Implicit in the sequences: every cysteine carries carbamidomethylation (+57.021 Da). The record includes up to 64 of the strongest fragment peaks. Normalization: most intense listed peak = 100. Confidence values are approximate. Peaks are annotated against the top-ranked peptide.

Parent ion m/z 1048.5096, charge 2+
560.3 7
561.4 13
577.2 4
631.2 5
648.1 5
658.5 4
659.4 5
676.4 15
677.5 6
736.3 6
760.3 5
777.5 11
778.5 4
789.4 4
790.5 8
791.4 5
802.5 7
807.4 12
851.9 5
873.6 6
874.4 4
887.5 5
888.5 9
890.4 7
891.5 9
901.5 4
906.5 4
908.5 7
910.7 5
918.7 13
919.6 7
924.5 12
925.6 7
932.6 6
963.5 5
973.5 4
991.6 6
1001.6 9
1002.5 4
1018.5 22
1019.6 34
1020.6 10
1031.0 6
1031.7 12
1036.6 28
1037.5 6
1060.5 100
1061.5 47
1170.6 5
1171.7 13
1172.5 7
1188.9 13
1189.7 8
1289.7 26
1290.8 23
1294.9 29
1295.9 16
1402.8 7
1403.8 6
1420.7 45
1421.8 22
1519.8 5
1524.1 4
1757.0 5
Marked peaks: 561.4 -> y5, 777.5 -> y7, 906.5 -> y8, 963.5 -> y9, 1060.5 -> y10, 1289.7 -> y12, 1420.7 -> y13, 1519.8 -> y14, 910.7 -> y17++, 807.4 -> b7, 908.5 -> b8, 1036.6 -> b9, 888.5 -> y8-H2O, 1170.6 -> y11-H2O, 1171.7 -> y11-NH3, 560.3 -> b5-NH3, 789.4 -> b7-H2O, 790.5 -> b7-NH3, 890.4 -> b8-H2O, 891.5 -> b8-NH3, 1018.5 -> b9-H2O, 1019.6 -> b9-NH3, 676.4 -> y6 or b6, 778.5 -> y7 iso1, 791.4 -> b7-NH3 iso1, 1020.6 -> b9-NH3 iso1, 1037.5 -> b9 iso1, 1061.5 -> y10 iso1, 1172.5 -> y11-NH3 iso1, 1290.8 -> y12 iso1, 1421.8 -> y13 iso1
Best hit: LYVSNVMTQPGETDGYSVK[+8.0142] [99%]
Chemical formula: C85[13C]6H142N20[15N]2O32S
Theoretical neutral mass: 2095.0023 Da
Explained intensity: 68%
Backbone bonds with an ion: 10 of 18
Protein match: Gluconeogenesis factor (NWMN_0734, A0A0H3KBJ9)
Measured neutral mass: 2095.005 Da

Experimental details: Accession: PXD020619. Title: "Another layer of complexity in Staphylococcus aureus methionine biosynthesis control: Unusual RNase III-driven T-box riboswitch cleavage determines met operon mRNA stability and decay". Species sampled: Staphylococcus aureus subsp. aureus str. Newman. Digestion was done with trypsin. Fragmentation type: CID. Fragment masses are of low resolution, good to about 0.5 m/z.